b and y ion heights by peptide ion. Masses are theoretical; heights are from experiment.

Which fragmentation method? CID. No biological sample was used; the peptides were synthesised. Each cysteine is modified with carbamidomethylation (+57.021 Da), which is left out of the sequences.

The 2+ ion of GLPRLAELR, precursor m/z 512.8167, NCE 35
171.113   2% (b2)
175.119   18% (y1)
268.166   1% (b3)
269.179   1% (b5^2+)
288.203   77% (y2)
301.187   1% (y5^2+)
369.219   1% (b7^2+)
379.238   1% (y6^2+)
417.246   3% (y3)
424.267   8% (b4)
427.764   22% (y7^2+)
484.306   9% (y8^2+)
488.283   7% (y4)
537.351   2% (b5)
601.367   18% (y5)
608.388   8% (b6)
737.430   100% (b7)
757.468   1% (y6)
850.515   30% (b8)
854.521   1% (y7)

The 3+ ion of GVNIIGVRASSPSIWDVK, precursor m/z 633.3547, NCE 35
181.108   1% (y3^2+)
246.181   4% (y2)
271.140   11% (b3)
274.147   1% (y4^2+)
361.208   1% (y3)
374.205   1% (y6^2+)
384.224   20% (b4)
405.253   3% (b8^2+)
422.732   11% (y7^2+)
440.772   5% (b9^2+)
466.248   5% (y8^2+)
484.288   12% (b10^2+)
497.308   22% (b5)
509.764   3% (y9^2+)
527.804   13% (b11^2+)
545.282   1% (y10^2+)
547.287   3% (y4)
554.330   5% (b6)
576.330   2% (b12^2+)
619.846   2% (b13^2+)
623.333   11% (y11^2+)
653.398   4% (b7)
660.372   1% (y5)
672.867   7% (y12^2+)
676.388   2% (b14^2+)
701.378   94% (y13^2+)
747.404   2% (y6)
757.920   100% (y14^2+)
769.428   3% (b15^2+)
809.499   2% (b8)
814.462   15% (y15^2+)
826.941   3% (b16^2+)
844.456   20% (y7)
871.483   47% (y16^2+)
876.476   4% (b17^2+)
880.536   2% (b9)
931.488   14% (y8)
967.568   4% (b10)
1018.520   2% (y9)
1054.600   6% (b11)
1089.557   3% (y10)

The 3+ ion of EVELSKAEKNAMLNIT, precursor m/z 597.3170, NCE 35
229.118   3% (b2)
233.150   5% (y2)
343.690   1% (b6^2+)
347.193   4% (y3)
358.161   1% (b3)
452.750   1% (y8^2+)
460.277   3% (y4)
471.245   1% (b4)
507.777   1% (b9^2+)
517.271   1% (y9^2+)
552.790   3% (y10^2+)
558.277   39% (b5)
591.317   1% (y5)
616.837   2% (y11^2+)
660.353   6% (y12^2+)
662.354   1% (y6)
665.837   4% (b12^2+)
686.372   1% (b6)
722.379   8% (b13^2+)
757.409   1% (b7)
776.397   1% (y7)
779.401   60% (b14^2+)
781.416   29% (y14^2+)
830.951   1% (y15^2+)
835.943   100% (b15^2+)
886.452   3% (b8)
904.492   1% (y8)
1014.547   1% (b9)
1033.535   1% (y9)
1199.627   1% (b11)